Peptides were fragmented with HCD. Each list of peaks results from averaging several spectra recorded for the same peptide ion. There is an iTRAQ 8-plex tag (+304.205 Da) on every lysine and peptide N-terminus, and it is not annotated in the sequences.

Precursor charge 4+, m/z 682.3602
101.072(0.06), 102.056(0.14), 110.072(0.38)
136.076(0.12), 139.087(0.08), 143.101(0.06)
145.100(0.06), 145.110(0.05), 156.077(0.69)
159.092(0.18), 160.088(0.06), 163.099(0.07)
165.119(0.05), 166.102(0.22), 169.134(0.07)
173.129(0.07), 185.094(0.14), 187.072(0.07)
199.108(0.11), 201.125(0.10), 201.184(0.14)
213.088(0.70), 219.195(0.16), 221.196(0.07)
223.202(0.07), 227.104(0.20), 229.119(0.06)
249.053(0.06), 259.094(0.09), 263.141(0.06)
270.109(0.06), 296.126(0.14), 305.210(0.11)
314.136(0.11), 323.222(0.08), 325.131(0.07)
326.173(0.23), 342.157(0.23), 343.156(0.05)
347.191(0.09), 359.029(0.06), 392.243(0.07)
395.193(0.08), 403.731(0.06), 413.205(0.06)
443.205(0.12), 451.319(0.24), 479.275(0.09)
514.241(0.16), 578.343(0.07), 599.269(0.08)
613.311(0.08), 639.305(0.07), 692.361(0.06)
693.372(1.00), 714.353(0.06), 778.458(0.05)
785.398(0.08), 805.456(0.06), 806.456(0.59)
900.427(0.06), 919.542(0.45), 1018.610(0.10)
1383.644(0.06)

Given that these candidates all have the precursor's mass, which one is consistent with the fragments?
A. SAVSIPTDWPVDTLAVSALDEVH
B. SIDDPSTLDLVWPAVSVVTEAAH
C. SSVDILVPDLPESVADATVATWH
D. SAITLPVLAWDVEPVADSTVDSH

Which one? C, SSVDILVPDLPESVADATVATWH. Counting the matched b and y ions gives 2 for A, 2 for B, 16 for C and 3 for D.

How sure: 99%
Labelled peaks: 102.056: immonium E, 110.072: immonium H, 156.077: y1, 159.092: immonium W, 173.129: internal TV-CO, 185.094: internal PD-CO, 187.072: internal AD, 199.108: internal PE-CO, 201.125: internal TV, 213.088: internal PD, 227.104: internal PE, 229.119: internal DI, 296.126: internal PES-H2O, 305.210: tag ion, 314.136: internal PES, 326.173: internal PDL, 342.157: y2, 343.156: y2 isotope, 392.243: b1, 413.205: internal PESV, 443.205: y3, 479.275: b2, 514.241: y4, 578.343: b3, 599.269: internal PESVAD, 613.311: y5, 639.305: internal PDLPES, 693.372: b4, 714.353: y6, 778.458: a5, 785.398: y7, 806.456: b5, 900.427: y8, 919.542: b6, 1018.610: b7, 1383.644: y13